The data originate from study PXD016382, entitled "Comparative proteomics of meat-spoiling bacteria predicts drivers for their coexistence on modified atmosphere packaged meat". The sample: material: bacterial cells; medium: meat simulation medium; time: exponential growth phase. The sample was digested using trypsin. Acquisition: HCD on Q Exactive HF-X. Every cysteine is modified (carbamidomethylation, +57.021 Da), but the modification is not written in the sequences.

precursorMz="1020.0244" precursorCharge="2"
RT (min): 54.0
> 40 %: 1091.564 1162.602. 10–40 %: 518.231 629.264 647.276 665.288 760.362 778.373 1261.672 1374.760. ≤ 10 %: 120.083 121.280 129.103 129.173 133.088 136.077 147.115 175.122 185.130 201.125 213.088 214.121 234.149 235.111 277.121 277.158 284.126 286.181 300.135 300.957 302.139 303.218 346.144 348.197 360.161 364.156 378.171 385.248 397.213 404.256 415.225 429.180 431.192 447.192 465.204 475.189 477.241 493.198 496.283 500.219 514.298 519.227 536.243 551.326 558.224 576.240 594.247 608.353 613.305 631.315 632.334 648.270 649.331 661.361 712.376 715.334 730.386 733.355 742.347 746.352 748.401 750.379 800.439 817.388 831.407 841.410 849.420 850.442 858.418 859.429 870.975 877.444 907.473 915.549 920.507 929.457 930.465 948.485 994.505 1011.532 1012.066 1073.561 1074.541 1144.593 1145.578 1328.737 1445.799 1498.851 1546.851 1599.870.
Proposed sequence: ESFETALVAPSGNQGFGLSK
Probability correct: 99%
Also possible: n/a
Order not fixed by the main ion series: E1-F3, G12-Q14, G17-L18
Fragment annotation: y_11 at 1091.564, y_12 at 1162.602, y_13 at 1261.672, b_6-18 at 647.276, b_6 at 665.288, y_14 at 1374.760, b_7 at 778.373, b_7-18 at 760.362, imm(F) at 120.083, b_8-18 at 859.429, b_8 at 877.444, y_6 at 608.353, internal-FE at 277.121, y_4 at 404.256, b_3-18 at 346.144, y_15 at 1445.799, y_2 at 234.149, b_3 at 364.156, y_9 at 907.473, y_11-17 at 1074.541, b_5-18 at 576.240, y_12-17 at 1145.578, y_11-18 at 1073.561, b_9-18 at 930.465, b_9 at 948.485, y_10 at 994.505, internal-SF at 235.111, a_4 at 465.204, y_12-18 at 1144.593, internal-FET at 378.171, internal-ETAL at 415.225, internal-ETA at 302.139, y_5 at 551.326, b_4 at 493.198, internal-FET-18 at 360.161, y_16 at 1546.851, y_1 at 147.115, internal-TAL at 286.181, b_4-18 at 475.189, a_7 at 750.379, b_5 at 594.247, internal-LS at 201.125, y_1-18 at 129.103, internal-AL at 185.130, internal-TALV at 385.248, internal-ETA-18 at 284.126, internal-GNQ at 300.135